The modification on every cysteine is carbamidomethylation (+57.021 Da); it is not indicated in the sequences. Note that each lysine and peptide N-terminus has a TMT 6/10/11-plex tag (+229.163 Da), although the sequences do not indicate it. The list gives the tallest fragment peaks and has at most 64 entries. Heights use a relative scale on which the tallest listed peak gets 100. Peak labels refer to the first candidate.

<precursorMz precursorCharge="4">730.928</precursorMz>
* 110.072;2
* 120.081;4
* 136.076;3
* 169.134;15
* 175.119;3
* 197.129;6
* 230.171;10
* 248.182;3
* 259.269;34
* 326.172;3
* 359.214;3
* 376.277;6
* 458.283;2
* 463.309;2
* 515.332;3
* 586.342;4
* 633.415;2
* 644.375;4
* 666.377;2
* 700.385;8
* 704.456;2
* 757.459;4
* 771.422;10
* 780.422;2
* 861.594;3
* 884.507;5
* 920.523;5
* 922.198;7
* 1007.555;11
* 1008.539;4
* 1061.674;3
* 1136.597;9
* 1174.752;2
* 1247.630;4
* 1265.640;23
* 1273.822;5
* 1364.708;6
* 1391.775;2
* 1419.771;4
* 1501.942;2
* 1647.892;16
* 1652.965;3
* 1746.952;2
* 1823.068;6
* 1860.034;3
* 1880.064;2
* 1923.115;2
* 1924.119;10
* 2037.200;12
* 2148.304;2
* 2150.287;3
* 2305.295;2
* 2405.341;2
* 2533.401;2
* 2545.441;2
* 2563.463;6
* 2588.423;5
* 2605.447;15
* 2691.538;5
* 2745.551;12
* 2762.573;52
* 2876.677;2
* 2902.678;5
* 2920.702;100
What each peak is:
y1 376.277
y3 861.594
y5 1061.674
y6 1174.752
y7 1273.822
y9 1501.942
y10 1652.965
y12 1823.068
y13 1924.119
y14 2037.200
y15 2150.287
b1 359.214
b2 458.283
b3 586.342
b4 700.385
b5 771.422
b6 884.507
b11 1419.771
b13 1647.892
b14 1746.952
b15 1860.034
b19 2545.441
a11 1391.775
prec 2920.702
whole tag 230.171
Best hit: EVQNAILTGIELDVLAEQKK, carrying a sodium ion in place of a proton (+21.982 Da) at an undetermined site (confidence 90%)
Protein match: Uncharacterized protein YutG (yutG, O32124)
Organism: Bacillus subtilis

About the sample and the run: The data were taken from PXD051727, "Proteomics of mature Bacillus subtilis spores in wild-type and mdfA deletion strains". Sample from Bacillus subtilis PY79. The enzyme used for digestion was trypsin. MS instrument: Orbitrap Fusion.